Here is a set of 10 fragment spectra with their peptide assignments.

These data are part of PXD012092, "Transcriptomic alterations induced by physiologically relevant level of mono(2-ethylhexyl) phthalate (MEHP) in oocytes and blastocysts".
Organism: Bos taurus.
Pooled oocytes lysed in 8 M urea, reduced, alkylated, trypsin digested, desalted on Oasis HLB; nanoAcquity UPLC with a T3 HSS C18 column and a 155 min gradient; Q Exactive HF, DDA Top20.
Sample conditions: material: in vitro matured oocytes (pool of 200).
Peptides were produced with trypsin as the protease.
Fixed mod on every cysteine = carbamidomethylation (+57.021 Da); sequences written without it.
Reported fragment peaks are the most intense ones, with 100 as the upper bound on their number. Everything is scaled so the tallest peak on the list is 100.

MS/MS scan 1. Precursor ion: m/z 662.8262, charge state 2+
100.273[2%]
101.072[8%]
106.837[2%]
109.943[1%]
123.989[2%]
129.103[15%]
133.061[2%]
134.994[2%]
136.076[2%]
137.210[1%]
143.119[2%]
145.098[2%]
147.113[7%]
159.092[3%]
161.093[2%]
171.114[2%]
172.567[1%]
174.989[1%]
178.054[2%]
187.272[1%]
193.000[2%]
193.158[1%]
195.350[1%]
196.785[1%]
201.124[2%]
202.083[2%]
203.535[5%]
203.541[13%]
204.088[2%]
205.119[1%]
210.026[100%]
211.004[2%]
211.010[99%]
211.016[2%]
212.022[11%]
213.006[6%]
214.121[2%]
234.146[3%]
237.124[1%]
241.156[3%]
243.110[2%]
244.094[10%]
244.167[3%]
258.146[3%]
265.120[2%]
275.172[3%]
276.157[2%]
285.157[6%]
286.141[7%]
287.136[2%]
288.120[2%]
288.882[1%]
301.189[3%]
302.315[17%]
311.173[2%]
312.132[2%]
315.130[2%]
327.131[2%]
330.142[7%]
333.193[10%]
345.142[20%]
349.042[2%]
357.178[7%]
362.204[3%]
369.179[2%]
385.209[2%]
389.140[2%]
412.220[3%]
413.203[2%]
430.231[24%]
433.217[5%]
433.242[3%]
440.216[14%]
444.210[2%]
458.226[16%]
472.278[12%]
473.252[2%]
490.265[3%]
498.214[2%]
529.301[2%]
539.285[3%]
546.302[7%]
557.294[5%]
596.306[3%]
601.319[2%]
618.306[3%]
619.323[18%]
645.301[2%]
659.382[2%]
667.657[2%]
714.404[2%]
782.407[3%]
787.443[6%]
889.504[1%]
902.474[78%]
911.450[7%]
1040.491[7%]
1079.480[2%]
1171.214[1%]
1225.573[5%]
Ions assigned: [(147.113, "y1 +K"), (234.146, "y2 +S"), (362.204, "y3 +Q"), (433.242, "y4 +A"), (596.306, "y5 +Y"), (782.407, "y7 +SV"), (911.450, "y8 +E"), (1040.491, "y9 +E"), (1225.573, "y11 +GQ"), (285.157, "b3 +VGQ"), (129.103, "a2"), (101.072, "imm Q"), (136.076, "imm Y")]
Best match: VGQEESVYAQSK (confidence 0.90)

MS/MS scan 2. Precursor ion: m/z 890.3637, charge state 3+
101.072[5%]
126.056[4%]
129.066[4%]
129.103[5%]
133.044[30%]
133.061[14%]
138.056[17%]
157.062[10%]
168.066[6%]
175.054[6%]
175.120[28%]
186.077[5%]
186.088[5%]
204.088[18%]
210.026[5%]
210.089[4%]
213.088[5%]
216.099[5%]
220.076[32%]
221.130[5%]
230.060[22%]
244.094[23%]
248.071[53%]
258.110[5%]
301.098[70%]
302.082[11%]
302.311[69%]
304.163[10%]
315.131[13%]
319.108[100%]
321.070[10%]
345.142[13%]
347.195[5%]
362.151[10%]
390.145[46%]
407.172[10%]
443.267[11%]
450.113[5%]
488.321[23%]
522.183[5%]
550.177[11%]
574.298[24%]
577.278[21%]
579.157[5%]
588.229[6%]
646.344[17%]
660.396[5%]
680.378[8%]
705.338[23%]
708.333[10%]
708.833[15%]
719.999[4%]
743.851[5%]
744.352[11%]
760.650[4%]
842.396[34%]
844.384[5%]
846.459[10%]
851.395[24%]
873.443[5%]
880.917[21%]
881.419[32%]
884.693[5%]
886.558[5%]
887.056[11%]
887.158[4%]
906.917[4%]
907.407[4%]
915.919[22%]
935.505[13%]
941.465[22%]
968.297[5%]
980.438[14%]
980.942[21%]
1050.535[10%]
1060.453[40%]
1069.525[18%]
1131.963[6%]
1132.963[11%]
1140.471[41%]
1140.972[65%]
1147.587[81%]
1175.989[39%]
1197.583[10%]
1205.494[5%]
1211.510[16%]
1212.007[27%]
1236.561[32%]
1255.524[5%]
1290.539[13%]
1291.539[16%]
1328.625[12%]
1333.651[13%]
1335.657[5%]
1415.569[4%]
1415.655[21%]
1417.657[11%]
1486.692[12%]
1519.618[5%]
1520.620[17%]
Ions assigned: [(175.120, "y1 +R"), (304.163, "y2 +E"), (577.278, "y4 +CI"), (705.338, "y5 +Q"), (842.396, "y6 +H"), (941.465, "y7 +V"), (1069.525, "y8 +Q"), (1197.583, "y9 +Q"), (1328.625, "y10 +M"), (1415.655, "y11 +S"), (708.333, "y11(2+)"), (1486.692, "y12 +A"), (743.851, "y12(2+)"), (851.395, "y14(2+) +SQ"), (915.919, "y15(2+) +E"), (980.438, "y16(2+) +E"), (1060.453, "y17(2+) +C"), (1140.471, "y18(2+) +C"), (1175.989, "y19(2+) +A"), (1211.510, "y20(2+) +A"), (248.071, "b2 +CS"), (319.108, "b3 +A"), (390.145, "b4 +A"), (550.177, "b5 +C"), (968.297, "b8 +CEE"), (906.917, "y15-H2O(2+)"), (907.407, "y15-NH3(2+)"), (1131.963, "y18-NH3(2+)"), (230.060, "b2-H2O"), (301.098, "b3-H2O"), (133.044, "a1"), (220.076, "a2"), (362.151, "a4"), (522.183, "a5"), (884.693, "p-NH3(3+)"), (216.099, "int SQ"), (321.070, "int CC"), (345.142, "int ESQ"), (450.113, "int CCE"), (579.157, "int CCEE"), (101.072, "imm Q"), (708.833, "y11(2+) M+1"), (980.942, "y16(2+) M+1"), (1140.972, "y18(2+) M+1"), (1212.007, "y20(2+) M+1")]
Best match: CSAACCEESQASMQQVHQCIER (confidence 0.99)

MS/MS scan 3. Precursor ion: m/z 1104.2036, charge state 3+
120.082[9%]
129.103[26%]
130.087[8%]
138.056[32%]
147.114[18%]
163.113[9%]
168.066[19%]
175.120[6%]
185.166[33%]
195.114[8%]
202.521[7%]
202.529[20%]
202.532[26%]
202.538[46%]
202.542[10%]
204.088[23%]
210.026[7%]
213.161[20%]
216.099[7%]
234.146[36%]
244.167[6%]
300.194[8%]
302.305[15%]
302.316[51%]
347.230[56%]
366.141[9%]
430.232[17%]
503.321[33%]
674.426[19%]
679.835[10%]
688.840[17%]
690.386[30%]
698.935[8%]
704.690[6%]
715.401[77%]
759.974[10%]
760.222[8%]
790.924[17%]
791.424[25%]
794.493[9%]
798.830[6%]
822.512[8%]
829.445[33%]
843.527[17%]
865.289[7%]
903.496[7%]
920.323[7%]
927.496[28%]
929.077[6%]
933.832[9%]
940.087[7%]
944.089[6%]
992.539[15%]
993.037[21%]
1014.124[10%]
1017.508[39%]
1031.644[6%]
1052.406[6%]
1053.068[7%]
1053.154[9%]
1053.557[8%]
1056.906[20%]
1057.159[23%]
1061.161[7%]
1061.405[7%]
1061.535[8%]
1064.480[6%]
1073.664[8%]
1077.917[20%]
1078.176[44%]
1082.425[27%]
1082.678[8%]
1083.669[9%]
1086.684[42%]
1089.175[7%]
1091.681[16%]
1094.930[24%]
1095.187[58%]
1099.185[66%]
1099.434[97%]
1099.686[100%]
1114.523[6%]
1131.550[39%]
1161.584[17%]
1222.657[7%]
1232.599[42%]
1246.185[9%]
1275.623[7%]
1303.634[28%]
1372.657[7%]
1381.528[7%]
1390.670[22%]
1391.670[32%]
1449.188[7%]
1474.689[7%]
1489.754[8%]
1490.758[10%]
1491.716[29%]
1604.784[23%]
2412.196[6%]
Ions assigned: [(147.114, "y1 +K"), (234.146, "y2 +S"), (347.230, "y3 +L"), (503.321, "y5 +GV"), (715.401, "y7 +PD"), (829.445, "y8 +N"), (1017.508, "y10 +GM"), (1131.550, "y11 +N"), (1232.599, "y12 +T"), (1303.634, "y13 +A"), (1390.670, "y14 +S"), (1491.716, "y15 +T"), (213.161, "b2 +VI"), (300.194, "b3 +S"), (674.426, "b6 +FKV"), (903.496, "b8 +DN"), (1161.584, "b10 +EE"), (1275.623, "b11 +N"), (688.840, "b12(2+) +T"), (1489.754, "b13 +L"), (1604.784, "b14 +D"), (129.103, "y1-H2O"), (130.087, "y1-NH3"), (1114.523, "y11-NH3"), (1372.657, "y14-H2O"), (1474.689, "y15-NH3"), (679.835, "b12-H2O(2+)"), (185.166, "a2"), (120.082, "imm F"), (1391.670, "y14 M+1"), (1490.758, "b13 M+1")]
Best match: VISFKVDNEENTLDSQTSATNGMNPDGVLSK (confidence 0.99)

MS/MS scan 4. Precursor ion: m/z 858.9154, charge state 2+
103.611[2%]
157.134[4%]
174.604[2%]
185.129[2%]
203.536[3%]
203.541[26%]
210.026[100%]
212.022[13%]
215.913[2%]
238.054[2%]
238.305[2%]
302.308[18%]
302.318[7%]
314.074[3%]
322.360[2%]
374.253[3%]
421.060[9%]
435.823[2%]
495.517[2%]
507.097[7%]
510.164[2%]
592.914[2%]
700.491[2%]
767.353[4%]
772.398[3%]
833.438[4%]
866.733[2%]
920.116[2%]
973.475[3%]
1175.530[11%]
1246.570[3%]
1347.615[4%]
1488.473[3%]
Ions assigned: [(374.253, "y3 +AKR"), (772.398, "y7"), (973.475, "y9 +NS"), (1175.530, "y11 +SD"), (1246.570, "y12 +A"), (1347.615, "y13 +T"), (185.129, "b2 +AL"), (157.134, "a2")]
Best match: ALGQTASDNSGPEDAKR (confidence 0.90)

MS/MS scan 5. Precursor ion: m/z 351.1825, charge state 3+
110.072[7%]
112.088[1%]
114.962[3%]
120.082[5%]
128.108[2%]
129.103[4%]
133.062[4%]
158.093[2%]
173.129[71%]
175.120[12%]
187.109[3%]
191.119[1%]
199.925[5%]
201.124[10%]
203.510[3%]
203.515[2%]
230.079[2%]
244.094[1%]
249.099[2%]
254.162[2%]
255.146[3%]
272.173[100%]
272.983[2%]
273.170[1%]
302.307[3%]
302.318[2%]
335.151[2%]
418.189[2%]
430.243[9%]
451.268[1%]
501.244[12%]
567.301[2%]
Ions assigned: [(175.120, "y1 +R"), (430.243, "y4 +PSA"), (567.301, "y5 +H"), (244.094, "b2 +DQ"), (158.093, "y1-NH3"), (110.072, "imm H"), (112.088, "imm R-NH3")]
Best match: DQLQHPSAR (confidence 0.90)

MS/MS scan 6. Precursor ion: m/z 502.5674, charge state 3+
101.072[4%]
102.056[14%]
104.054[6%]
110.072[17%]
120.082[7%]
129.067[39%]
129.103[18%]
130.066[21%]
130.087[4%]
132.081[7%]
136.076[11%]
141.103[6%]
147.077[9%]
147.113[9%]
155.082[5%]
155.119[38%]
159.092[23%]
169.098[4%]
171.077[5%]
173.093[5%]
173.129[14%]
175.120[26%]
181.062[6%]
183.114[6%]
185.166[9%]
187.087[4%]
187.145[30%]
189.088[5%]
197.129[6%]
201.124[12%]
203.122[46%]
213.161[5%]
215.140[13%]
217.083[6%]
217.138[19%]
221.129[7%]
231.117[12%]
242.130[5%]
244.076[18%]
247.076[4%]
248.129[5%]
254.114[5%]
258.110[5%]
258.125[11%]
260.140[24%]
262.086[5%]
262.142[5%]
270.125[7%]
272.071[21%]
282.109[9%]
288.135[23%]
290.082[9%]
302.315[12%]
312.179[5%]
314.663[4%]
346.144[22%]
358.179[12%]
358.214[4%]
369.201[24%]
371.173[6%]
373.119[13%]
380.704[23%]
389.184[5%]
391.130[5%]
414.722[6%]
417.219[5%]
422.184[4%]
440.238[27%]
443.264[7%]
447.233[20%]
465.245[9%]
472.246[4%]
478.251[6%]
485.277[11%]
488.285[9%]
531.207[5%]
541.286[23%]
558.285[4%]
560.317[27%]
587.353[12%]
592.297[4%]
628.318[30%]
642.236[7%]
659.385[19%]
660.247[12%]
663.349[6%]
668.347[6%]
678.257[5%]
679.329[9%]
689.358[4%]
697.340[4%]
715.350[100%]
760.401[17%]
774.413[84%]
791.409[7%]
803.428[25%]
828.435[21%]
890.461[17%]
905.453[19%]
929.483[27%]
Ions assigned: [(175.120, "y1 +R"), (312.179, "y2 +H"), (369.201, "y3 +G"), (440.238, "y4 +A"), (541.286, "y5 +T"), (628.318, "y6 +S"), (314.663, "y6(2+)"), (715.350, "y7 +S"), (358.179, "y7(2+)"), (828.435, "y8 +I"), (414.722, "y8(2+)"), (929.483, "y9 +T"), (465.245, "y9(2+)"), (558.285, "y10(2+) +W"), (290.082, "b2 +EC"), (391.130, "b3 +T"), (678.257, "b5 +WT"), (262.142, "y5-H2O(2+)"), (697.340, "y7-H2O"), (272.071, "b2-H2O"), (373.119, "b3-H2O"), (660.247, "b5-H2O"), (102.056, "a1"), (262.086, "a2"), (371.173, "int TWT-H2O"), (389.184, "int TWT"), (110.072, "imm H"), (159.092, "imm W")]
Best match: ECTWTISSTAGHR (confidence 0.99)

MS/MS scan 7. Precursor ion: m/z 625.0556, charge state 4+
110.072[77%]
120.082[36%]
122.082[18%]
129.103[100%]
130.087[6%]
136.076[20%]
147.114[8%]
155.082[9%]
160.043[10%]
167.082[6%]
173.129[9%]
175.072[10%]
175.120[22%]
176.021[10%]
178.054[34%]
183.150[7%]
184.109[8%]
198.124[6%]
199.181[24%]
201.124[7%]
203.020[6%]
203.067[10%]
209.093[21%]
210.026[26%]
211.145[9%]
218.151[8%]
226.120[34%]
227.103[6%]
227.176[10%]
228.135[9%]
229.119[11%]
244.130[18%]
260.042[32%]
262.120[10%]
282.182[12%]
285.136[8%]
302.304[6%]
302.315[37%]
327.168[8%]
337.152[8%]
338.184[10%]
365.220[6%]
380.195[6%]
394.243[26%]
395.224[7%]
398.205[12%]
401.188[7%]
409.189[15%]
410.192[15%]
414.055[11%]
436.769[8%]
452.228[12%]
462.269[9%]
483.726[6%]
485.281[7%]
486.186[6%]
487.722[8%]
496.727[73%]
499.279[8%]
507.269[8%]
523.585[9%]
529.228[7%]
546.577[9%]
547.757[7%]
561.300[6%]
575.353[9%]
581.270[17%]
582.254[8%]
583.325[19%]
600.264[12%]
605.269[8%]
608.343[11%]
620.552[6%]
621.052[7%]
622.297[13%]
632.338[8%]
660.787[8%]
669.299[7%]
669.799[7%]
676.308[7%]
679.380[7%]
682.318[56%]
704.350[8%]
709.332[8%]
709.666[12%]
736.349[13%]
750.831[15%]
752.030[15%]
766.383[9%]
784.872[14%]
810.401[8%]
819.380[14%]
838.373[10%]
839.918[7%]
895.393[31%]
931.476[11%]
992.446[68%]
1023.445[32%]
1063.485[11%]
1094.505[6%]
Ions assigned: [(175.120, "y1 +R"), (452.228, "y3 +YN"), (581.270, "y4 +E"), (682.318, "y5 +T"), (819.380, "y6 +H"), (410.192, "y6(2+)"), (483.726, "y7(2+) +F"), (1094.505, "y9 +GA"), (547.757, "y9(2+)"), (605.269, "y10(2+) +D"), (669.299, "y11(2+) +Q"), (750.831, "y12(2+) +Y"), (546.577, "y13(3+) +H"), (676.308, "y16(3+) +ELF"), (1063.485, "y17(2+) +V"), (709.332, "y17(3+)"), (752.030, "y18(3+) +K"), (244.130, "b2 +DK"), (499.279, "b8(2+)"), (766.383, "b13(2+)"), (839.918, "b14(2+) +F"), (401.188, "y6-H2O(2+)"), (660.787, "y11-NH3(2+)"), (226.120, "b2-H2O"), (227.103, "b2-NH3"), (620.552, "p-H2O(4+)"), (110.072, "imm H"), (120.082, "imm F"), (136.076, "imm Y"), (669.799, "y11(2+) M+1"), (709.666, "y17(3+) M+1")]
Best match: DKKVELFHYQDGAFHTEYNR (confidence 0.99)

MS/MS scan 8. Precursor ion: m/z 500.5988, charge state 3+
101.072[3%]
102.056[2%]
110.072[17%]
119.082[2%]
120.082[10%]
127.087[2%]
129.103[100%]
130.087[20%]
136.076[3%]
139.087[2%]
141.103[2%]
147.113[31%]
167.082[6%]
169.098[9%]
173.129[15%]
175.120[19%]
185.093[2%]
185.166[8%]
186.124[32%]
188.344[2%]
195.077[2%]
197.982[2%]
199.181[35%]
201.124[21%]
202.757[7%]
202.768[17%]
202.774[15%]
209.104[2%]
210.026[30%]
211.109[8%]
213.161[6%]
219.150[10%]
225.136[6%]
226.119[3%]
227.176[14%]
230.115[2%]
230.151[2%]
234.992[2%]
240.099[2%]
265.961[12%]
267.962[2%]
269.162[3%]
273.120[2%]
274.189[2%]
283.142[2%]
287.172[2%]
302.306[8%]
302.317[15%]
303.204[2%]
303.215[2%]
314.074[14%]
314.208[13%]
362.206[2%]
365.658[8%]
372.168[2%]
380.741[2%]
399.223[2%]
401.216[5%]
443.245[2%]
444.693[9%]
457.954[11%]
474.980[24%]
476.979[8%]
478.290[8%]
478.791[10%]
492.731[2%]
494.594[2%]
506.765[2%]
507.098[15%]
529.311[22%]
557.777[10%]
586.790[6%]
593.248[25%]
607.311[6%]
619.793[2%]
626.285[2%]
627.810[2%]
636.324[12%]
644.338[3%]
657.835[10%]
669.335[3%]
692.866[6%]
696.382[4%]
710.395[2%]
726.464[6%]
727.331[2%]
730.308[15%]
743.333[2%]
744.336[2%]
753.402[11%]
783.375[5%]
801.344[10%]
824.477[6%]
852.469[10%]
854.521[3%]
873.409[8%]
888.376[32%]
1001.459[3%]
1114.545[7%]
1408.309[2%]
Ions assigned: [(175.120, "y1 +R"), (593.248, "y5"), (730.308, "y6 +H"), (365.658, "y6(2+)"), (801.344, "y7 +A"), (888.376, "y8 +S"), (444.693, "y8(2+)"), (1001.459, "y9 +I"), (1114.545, "y10 +L"), (557.777, "y10(2+)"), (607.311, "y11(2+) +V"), (657.835, "y12(2+) +T"), (186.124, "b2 +GK"), (287.172, "b3 +T"), (169.098, "b2-NH3"), (269.162, "b3-H2O"), (494.594, "p-H2O(3+)"), (314.208, "int TVL"), (110.072, "imm H")]
Best match: GKTVLISAHGNSCR (confidence 0.99)

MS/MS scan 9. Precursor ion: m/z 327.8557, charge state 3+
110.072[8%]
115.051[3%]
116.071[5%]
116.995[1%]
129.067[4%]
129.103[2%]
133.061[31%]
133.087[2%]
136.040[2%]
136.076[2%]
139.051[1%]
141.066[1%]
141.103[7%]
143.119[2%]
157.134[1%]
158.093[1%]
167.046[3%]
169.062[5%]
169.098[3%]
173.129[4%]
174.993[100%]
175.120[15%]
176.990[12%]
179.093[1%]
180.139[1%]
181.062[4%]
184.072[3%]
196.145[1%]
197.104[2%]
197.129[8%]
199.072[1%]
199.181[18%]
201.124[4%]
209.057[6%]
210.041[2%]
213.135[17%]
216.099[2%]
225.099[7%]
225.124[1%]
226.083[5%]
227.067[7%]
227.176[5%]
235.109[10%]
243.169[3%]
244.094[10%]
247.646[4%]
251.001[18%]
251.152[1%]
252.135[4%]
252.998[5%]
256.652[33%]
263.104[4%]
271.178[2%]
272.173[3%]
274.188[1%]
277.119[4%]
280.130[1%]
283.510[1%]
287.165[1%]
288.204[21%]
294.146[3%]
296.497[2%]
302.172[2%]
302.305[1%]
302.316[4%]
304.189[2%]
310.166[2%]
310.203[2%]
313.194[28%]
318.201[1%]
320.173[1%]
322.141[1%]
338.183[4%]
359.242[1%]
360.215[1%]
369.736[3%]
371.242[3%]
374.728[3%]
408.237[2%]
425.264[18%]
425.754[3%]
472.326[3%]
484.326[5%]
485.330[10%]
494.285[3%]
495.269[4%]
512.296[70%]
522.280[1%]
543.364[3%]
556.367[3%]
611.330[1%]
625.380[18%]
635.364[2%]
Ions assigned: [(175.120, "y1 +R"), (288.204, "y2 +L"), (425.264, "y3 +H"), (213.135, "y3(2+)"), (512.296, "y4 +S"), (256.652, "y4(2+)"), (625.380, "y5 +L"), (313.194, "y5(2+)"), (369.736, "y6(2+) +L"), (244.094, "b2 +DQ"), (158.093, "y1-NH3"), (271.178, "y2-NH3"), (408.237, "y3-NH3"), (494.285, "y4-H2O"), (495.269, "y4-NH3"), (247.646, "y4-H2O(2+)"), (304.189, "y5-H2O(2+)"), (226.083, "b2-H2O"), (227.067, "b2-NH3"), (216.099, "a2"), (173.129, "int LS-CO"), (197.104, "int SH-CO"), (199.181, "int LL-CO"), (201.124, "int LS"), (225.099, "int SH"), (227.176, "int LL"), (251.152, "int HL"), (320.173, "int LSH-H2O"), (338.183, "int LSH"), (110.072, "imm H")]
Best match: DQLLSHLR (confidence 0.99)

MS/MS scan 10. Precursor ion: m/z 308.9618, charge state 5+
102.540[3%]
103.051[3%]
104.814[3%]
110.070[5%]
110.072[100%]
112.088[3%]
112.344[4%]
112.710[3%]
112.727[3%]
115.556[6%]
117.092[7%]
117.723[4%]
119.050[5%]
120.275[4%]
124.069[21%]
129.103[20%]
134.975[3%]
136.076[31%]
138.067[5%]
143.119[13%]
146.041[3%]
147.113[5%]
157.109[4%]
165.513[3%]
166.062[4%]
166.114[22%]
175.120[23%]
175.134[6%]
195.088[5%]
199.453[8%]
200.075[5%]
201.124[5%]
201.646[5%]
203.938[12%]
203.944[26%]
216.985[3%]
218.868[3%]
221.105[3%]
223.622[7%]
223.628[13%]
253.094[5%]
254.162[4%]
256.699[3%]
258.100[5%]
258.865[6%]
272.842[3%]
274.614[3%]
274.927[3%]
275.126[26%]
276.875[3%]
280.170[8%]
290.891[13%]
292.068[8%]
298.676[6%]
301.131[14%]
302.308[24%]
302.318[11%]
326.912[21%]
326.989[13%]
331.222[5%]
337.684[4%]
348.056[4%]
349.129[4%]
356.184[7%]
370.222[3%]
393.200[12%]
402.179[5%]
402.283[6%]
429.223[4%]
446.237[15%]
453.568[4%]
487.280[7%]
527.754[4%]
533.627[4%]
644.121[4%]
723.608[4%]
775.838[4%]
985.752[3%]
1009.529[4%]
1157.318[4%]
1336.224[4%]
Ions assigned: [(175.120, "y1 +R"), (331.222, "y2 +R"), (166.114, "y2(2+)"), (223.628, "y3(2+) +D"), (280.170, "y4(2+) +I"), (337.684, "y5(2+) +D"), (527.754, "y8(2+) +HDQ"), (275.126, "b2 +HH"), (138.067, "b2(2+)"), (487.280, "b4 +VL"), (157.109, "y1-H2O"), (429.223, "y3-NH3"), (393.200, "y6-NH3(2+)"), (356.184, "b3-H2O"), (110.072, "imm H"), (112.088, "imm R-NH3")]
Best match: HHVLHDQDIDRR (confidence 0.99)